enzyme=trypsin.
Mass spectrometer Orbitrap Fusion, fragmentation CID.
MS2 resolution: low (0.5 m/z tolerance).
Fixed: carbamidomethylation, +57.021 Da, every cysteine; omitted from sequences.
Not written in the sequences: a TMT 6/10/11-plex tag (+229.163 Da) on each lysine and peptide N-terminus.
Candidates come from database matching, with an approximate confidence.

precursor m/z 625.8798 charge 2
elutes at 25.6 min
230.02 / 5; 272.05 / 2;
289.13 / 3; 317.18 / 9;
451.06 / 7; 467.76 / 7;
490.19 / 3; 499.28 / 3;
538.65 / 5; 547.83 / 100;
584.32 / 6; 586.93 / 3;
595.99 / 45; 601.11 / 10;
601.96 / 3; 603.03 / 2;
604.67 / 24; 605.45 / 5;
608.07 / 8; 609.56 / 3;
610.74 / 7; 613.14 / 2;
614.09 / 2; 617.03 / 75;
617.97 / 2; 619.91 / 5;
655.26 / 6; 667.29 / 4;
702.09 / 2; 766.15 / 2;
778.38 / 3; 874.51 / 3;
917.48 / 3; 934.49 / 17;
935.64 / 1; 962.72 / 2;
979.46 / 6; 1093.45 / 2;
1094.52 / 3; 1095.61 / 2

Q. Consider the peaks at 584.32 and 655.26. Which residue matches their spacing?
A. The spacing of 70.94 matches alanine (A), whose residue mass is 71.04.

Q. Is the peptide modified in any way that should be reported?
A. No reportable modification.

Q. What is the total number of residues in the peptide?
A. Its length is 10 residues.

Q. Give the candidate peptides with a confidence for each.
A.
1) SPGLAPARPR	99%

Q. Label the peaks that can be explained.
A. 272.05 y2; 499.28 y4; 667.29 y6; 934.49 y9; 467.76 y9(2+); 317.18 b1; 584.32 b4; 655.26 b5; 979.46 b8; 490.19 b8(2+); 917.48 y9-NH3; 289.13 a1; 617.03 parent-H2O(2+); 935.64 y9 iso1